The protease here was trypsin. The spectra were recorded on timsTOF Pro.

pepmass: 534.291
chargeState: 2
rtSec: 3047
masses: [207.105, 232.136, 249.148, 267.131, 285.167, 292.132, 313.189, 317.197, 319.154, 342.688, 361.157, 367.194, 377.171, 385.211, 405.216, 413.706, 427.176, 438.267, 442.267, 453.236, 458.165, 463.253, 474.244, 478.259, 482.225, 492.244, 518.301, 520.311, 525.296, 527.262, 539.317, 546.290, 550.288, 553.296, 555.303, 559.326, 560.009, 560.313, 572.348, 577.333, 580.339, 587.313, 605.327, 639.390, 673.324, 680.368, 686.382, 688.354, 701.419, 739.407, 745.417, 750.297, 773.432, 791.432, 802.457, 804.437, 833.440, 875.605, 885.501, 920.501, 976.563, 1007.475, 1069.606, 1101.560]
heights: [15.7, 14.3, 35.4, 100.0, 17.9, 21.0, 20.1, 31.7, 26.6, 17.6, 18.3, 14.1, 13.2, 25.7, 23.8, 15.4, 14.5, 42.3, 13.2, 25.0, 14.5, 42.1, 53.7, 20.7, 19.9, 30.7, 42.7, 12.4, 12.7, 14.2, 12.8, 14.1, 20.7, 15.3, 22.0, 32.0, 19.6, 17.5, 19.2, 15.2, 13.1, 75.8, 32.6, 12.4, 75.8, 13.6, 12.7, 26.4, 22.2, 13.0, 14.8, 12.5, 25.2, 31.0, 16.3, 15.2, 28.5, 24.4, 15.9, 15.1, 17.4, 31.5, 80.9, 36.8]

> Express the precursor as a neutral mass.
1066.567 Da, i.e. (m/z − 1.00728) × 2.

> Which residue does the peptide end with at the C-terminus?
The residue is phenylalanine (F).

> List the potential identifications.
LYAGLSPVTF
Confidence: confident
Could also be: none

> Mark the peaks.
| m/z | ion |
|---|---|
| 267.13 | y2 |
| 292.13 | internal YAG |
| 385.21 | internal SPVT |
| 405.22 | b4 |
| 463.25 | y4 |
| 518.30 | b5 |
| 525.30 | parent-H2O^2 |
| 550.29 | y5 |
| 577.33 | a6 |
| 587.31 | b6-H2O |
| 605.33 | b6 |
| 773.43 | y8-H2O |
| 791.43 | y8 |

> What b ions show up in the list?
b4, b5 and b6.

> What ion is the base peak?
m/z 267.131 = y2; the last 2 residues (TF), charge 1+.